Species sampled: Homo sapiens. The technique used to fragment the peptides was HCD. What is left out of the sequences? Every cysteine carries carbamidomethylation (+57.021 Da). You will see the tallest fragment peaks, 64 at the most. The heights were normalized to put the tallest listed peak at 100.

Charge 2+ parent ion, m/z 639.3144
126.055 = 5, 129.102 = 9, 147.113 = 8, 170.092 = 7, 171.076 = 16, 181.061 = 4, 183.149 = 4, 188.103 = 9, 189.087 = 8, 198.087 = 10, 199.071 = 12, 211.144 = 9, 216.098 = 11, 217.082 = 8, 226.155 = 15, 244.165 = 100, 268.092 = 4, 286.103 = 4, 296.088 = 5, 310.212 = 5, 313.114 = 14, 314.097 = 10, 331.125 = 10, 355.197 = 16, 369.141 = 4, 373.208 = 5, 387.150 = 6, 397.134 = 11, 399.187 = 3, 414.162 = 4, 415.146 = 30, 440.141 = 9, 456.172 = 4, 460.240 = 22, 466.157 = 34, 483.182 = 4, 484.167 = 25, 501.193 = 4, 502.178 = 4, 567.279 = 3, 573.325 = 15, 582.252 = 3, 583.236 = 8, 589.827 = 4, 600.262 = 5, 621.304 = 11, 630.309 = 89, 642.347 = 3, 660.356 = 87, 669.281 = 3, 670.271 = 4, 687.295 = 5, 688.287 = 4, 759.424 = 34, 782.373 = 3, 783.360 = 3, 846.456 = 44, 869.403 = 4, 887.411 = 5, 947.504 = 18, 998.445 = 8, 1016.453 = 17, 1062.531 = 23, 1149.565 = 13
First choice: QSDTSVSLSEPK, firm
Modifications: none
Precursor error: -0.3 ppm
Share of listed intensity explained: 77%
Backbone bonds with an ion: 11 of 11
Protein: Centrosomal protein 43 (CEP43, O95684)
Protein positions: 201-212
Observed mass: 1276.614 Da
Fragment assignments: 244.165 y2, 630.309 p-H2O++, 660.356 y6, 846.456 y8, 759.424 y7, 415.146 b4-NH3, 1062.531 y10, 460.240 y4, 947.504 y9, 1016.453 b10-H2O, 171.076 internal-TS-H2O, 355.197 y3-H2O, 573.325 y5, 226.155 y2-H2O, 313.114 b3-H2O, 1149.565 y11, 199.071 b2-NH3, 216.098 b2, 198.087 b2-H2O, 314.097 b3-NH3, 331.125 b3, 188.103 a2, 129.102 y1-H2O, 189.087 internal-TS, 217.082 internal-DT, 147.113 y1, 600.262 b6-H2O, 373.208 y3, 687.295 b7-H2O, 887.411 b9-H2O, 502.178 b5-NH3, 414.162 b4-H2O, 501.193 b5-H2O, 642.347 y6-H2O